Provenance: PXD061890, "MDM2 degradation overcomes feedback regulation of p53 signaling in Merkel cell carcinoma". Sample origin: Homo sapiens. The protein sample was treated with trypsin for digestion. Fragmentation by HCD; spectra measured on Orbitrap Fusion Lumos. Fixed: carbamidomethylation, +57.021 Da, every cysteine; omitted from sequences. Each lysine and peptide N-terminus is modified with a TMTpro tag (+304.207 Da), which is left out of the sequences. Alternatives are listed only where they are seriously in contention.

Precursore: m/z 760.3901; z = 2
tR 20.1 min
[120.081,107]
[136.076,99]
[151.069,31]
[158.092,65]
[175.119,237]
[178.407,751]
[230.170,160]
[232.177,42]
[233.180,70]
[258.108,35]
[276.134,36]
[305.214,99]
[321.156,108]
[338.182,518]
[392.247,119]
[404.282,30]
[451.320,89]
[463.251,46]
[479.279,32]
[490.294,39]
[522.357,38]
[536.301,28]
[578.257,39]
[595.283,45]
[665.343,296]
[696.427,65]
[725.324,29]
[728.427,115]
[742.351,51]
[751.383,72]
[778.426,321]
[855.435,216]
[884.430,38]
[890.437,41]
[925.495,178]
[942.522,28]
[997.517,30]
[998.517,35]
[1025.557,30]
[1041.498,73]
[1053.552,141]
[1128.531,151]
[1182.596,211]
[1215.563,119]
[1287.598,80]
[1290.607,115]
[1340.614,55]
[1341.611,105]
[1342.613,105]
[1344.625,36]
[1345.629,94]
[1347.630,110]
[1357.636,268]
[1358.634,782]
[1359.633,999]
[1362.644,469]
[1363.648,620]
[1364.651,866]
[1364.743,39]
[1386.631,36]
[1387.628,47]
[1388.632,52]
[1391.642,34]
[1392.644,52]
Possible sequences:
  SSGELFQEYR 99%
Theoretical neutral mass: 1518.7639 Da; Protein: Msx2-interacting protein (SPEN, Q96T58); Residues: 3298-3307; Measured neutral mass: 1518.766 Da; Specificity: one end was not made by the enzyme; Stretches of unproven order: none
Identified fragments:
y2: 338.182
b5: 778.426
b4: 665.343
y1: 175.119
y6: 855.435
b8: 1182.596
b6: 925.495
y9: 1128.531
b7: 1053.552
b1: 392.247
y2-NH3: 321.156
imm(F): 120.081
imm(Y): 136.076
tag ion: 305.214
y8: 1041.498
parent-H2O²⁺: 751.383
y1-NH3: 158.092
y5: 742.351
y4: 595.283
y4-NH3: 578.257
b2: 479.279
a7: 1025.557
y5-NH3: 725.324
b3: 536.301